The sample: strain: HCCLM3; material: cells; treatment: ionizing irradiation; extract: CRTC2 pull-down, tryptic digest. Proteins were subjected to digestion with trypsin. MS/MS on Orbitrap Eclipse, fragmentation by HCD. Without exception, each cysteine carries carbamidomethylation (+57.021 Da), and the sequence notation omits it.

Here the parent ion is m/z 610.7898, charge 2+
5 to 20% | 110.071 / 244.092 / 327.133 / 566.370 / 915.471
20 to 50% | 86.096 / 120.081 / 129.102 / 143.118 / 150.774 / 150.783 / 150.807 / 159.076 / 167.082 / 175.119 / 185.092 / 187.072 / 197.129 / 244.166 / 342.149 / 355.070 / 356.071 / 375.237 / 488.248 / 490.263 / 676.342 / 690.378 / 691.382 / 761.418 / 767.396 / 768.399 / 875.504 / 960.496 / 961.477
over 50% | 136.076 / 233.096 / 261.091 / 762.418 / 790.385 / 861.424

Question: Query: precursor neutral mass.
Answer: 1219.565 Da = 2 × (m/z − 1.00728).

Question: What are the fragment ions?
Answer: y7 861.42; a2 233.10; y6 790.39; b2 261.09; y3 375.24; y5 676.34; y4 490.26; y1 175.12; imm. L/I 86.10; y8 960.50; b3-H2O 342.15

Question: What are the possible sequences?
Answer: EMVANWDSLR
Estimated probability: 0.99